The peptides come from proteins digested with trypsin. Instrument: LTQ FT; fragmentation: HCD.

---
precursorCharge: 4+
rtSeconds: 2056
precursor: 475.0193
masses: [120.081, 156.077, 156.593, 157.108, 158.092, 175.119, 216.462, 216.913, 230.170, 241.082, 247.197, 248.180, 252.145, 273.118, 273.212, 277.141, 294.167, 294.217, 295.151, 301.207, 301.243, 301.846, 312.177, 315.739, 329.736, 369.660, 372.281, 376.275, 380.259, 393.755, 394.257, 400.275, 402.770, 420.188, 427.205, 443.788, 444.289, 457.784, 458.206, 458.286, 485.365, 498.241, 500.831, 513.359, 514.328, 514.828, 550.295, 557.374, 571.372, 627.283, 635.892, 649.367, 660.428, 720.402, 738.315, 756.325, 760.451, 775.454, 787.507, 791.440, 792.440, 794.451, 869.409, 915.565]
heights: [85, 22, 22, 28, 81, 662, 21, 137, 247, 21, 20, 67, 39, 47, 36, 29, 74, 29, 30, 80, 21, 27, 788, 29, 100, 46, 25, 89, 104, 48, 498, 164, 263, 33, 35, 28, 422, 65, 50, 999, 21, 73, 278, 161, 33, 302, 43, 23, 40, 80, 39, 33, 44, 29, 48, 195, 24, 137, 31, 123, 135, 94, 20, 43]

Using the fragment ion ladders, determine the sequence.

In neutral form, the 4+ precursor at m/z 475.0193 has a mass of 1896.048 Da.

The y ladder begins at 19.018 (water plus a proton) and is read from the C-terminus:
y1 175.119: +156.101 = R
y2 312.177: +137.058 = H
y3 427.205: +115.028 = D
y4 498.241: +71.036 = A
y5 627.283: +129.042 = E
y6 756.325: +129.042 = E
y7 869.409: +113.084 = L/I
Last y ion to MH+: 1027.65 = a stretch of undetermined residues

b ladder (N-terminus first), start = proton (1.007):
b? 787.507: +786.500 = a stretch of undetermined residues
b? 915.565: +128.058 = Q

From b 915.565, y 869.409 and the neutral mass: 113.09 = L/I

Putting the steps together: {786.500}QLLEEADHR. This is not a full sequence. L is written for L/I.

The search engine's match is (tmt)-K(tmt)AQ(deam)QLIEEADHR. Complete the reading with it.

786.500: (tmt)-K(tmt)AQ(deam), 786.501 by calculation
The peptide's calculated mass is 1896.047 Da.

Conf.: 0.98
Peak annotations:
| m/z | ion |
|---|---|
| 156.593 | y2++ |
| 157.108 | y1-H2O |
| 158.092 | y1-NH3 |
| 175.119 | y1 |
| 230.170 | tag ion |
| 294.167 | y2-H2O |
| 294.217 | b1++ |
| 295.151 | y2-NH3 |
| 312.177 | y2 |
| 329.736 | b2++ |
| 369.660 | y6-H2O++ |
| 394.257 | b3++ |
| 427.205 | y3 |
| 458.286 | b4++ |
| 498.241 | y4 |
| 514.828 | b5++ |
| 571.372 | b6++ |
| 627.283 | y5 |
| 635.892 | b7++ |
| 738.315 | y6-H2O |
| 756.325 | y6 |
| 787.507 | b3 |
| 869.409 | y7 |
| 915.565 | b4 |